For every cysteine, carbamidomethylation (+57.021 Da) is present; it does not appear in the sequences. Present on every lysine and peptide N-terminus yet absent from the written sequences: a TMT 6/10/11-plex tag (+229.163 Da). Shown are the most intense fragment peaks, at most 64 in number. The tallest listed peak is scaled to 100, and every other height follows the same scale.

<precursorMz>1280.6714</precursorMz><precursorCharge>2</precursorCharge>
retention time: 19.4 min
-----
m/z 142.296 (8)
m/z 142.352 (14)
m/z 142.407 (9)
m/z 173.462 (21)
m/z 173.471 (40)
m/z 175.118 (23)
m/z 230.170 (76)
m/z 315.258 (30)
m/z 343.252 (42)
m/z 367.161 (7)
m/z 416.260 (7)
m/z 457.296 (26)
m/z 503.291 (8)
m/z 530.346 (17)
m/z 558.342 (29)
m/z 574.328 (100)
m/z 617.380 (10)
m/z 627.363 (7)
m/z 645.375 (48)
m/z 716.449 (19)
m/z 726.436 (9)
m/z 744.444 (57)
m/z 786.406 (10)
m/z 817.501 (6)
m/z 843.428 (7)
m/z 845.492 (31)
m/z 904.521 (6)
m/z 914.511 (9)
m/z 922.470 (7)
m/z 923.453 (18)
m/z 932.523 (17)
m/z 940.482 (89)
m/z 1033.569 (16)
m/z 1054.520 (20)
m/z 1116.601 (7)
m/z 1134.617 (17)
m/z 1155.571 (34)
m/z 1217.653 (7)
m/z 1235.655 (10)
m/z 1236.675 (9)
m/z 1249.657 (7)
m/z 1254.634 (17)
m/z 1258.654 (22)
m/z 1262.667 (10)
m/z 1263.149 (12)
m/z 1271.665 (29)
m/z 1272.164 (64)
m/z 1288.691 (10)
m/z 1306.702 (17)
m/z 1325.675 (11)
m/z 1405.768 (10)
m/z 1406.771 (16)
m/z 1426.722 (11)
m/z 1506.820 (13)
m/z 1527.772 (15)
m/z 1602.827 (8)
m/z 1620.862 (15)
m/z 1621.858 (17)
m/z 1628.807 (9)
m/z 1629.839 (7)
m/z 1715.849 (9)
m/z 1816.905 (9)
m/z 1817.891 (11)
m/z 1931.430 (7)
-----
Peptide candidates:
1. INTSVTSTTTAVTNPGPDASQLR | 99%
PTMs: only the fixed ones | Elemental formula: C104[13C]4H183N30[15N]O40 | Monoisotopic mass: 2559.3343 Da | Bonds covered: 20 of 22 | Protein: GST N-terminal domain-containing protein (CTHT_0051910, G0SDI5) | Neutral mass: 2559.328 Da | Order taken from the database: P17-D18, Q21-L22
What each peak is: 175.118 (y1+), 230.170 (intact tag), 315.258 (a1+), 343.252 (b1+), 367.161 (PGPD internal), 416.260 (y3+), 457.296 (b2+), 503.291 (y4+), 530.346 (a3+), 558.342 (b3+), 574.328 (y5+), 617.380 (a4+), 627.363 (b4-H2O+), 645.375 (b4+), 716.449 (a5+), 726.436 (b5-H2O+), 744.444 (b5+), 786.406 (y7+), 843.428 (y8+), 845.492 (b6+), 904.521 (a7+), 914.511 (b7-H2O+), 922.470 (y9-H2O+), 923.453 (y9-NH3+), 932.523 (b7+), 940.482 (y9+), 1033.569 (b8+), 1054.520 (y10+), 1116.601 (b9-H2O+), 1134.617 (b9+), 1155.571 (y11+), 1217.653 (b10-H2O+), 1235.655 (b10+), 1254.634 (y12+), 1271.665 (prec-H2O++), 1272.164 (prec-NH3++), 1288.691 (b11-H2O+), 1306.702 (b11+), 1325.675 (y13+), 1405.768 (b12+), 1406.771 (b12+ iso1), 1426.722 (y14+), 1506.820 (b13+), 1527.772 (y15+), 1620.862 (b14+), 1621.858 (b14+ iso1), 1628.807 (y16+), 1715.849 (y17+), 1816.905 (y18+)

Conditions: Origin (species): Thermochaetoides thermophila. The sample: strain: CGMCC 3.17990; material: mycelium; medium: CCM medium; time: 3 days growth; temperature: 30, 50 and 55 °C mixed in one TMT set; fraction: 9. The proteins had been digested by trypsin. The peptide ions were fragmented by HCD; the mass spectrometer was Q Exactive Plus.